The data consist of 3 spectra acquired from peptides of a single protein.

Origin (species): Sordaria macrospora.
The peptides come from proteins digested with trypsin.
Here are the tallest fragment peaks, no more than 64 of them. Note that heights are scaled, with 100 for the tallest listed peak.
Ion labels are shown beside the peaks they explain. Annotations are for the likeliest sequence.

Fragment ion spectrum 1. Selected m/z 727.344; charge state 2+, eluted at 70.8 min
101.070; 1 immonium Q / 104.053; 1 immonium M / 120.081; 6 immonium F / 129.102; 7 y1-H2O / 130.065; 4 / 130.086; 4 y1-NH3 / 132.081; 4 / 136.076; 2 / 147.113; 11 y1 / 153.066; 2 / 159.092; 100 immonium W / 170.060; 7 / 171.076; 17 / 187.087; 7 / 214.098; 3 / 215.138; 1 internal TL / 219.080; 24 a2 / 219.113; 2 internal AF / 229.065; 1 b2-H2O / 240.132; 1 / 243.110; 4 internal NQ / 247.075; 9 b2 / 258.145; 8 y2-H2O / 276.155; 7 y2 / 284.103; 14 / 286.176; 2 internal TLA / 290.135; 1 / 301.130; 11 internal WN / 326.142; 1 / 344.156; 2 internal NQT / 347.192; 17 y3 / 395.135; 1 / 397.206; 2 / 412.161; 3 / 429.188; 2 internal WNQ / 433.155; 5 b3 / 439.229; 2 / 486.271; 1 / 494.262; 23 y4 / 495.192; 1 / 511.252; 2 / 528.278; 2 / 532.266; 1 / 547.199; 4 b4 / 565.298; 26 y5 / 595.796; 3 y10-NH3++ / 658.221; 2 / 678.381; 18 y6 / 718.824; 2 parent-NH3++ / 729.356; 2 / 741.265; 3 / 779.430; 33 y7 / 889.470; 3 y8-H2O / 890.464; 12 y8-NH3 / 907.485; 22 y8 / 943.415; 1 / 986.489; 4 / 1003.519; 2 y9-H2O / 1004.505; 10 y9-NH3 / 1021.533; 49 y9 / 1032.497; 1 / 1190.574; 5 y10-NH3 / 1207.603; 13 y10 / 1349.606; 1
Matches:
1. DMWNQTLAFAEK [99%]

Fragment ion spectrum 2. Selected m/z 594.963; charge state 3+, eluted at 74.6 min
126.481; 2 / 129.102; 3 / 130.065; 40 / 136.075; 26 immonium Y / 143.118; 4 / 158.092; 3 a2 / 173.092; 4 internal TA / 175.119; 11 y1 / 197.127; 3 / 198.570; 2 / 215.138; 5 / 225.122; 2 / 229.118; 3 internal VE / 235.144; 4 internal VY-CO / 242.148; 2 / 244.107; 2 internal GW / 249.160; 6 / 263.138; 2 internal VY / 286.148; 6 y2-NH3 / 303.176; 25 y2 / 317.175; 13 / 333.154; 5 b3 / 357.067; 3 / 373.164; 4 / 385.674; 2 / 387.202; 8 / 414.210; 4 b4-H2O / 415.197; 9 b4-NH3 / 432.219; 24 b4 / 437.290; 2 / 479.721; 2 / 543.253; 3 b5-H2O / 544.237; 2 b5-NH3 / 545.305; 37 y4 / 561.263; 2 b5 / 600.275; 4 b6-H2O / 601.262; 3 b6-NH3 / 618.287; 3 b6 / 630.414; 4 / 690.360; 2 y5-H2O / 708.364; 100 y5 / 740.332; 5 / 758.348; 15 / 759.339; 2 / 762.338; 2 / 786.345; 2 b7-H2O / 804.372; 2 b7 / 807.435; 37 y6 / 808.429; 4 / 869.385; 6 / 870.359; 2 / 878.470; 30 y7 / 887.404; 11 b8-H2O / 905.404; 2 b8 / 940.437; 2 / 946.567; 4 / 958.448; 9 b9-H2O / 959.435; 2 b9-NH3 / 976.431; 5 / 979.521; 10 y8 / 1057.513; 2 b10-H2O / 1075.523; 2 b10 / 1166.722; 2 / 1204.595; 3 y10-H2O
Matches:
1. QGFVEGWTAVYLEQR [99%]

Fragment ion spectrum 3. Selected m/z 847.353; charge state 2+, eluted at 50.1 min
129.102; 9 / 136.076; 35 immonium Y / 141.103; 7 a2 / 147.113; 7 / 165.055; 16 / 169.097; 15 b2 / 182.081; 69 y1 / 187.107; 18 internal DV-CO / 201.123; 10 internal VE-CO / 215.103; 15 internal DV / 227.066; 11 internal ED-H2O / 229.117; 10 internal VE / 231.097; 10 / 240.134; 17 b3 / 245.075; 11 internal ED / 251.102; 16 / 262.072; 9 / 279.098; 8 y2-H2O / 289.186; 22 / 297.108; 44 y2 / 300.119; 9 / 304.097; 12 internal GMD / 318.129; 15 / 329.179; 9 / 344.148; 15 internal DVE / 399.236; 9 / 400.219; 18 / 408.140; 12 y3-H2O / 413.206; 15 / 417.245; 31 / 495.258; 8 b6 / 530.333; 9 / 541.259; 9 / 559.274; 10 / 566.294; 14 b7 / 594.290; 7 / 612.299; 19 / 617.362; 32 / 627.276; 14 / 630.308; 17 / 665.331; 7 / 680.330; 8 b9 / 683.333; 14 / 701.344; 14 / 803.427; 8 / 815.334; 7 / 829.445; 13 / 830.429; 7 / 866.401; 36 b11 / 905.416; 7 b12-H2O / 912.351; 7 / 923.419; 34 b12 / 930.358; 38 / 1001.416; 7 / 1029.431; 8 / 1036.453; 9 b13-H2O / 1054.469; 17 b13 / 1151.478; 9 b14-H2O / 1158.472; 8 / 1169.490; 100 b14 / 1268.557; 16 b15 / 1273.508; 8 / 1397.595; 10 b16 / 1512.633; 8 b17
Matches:
1. APAPGTAGGGEGMDVEDY [98%]

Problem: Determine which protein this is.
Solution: Defective in cullin neddylation protein (SMACR_02077, A0A8S8ZXG9).

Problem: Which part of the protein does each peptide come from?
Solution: QGFVEGWTAVYLEQR (217-231), DMWNQTLAFAEK (332-343), APAPGTAGGGEGMDVEDY (378-395).

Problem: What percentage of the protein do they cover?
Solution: 45 of 395 residues (11%).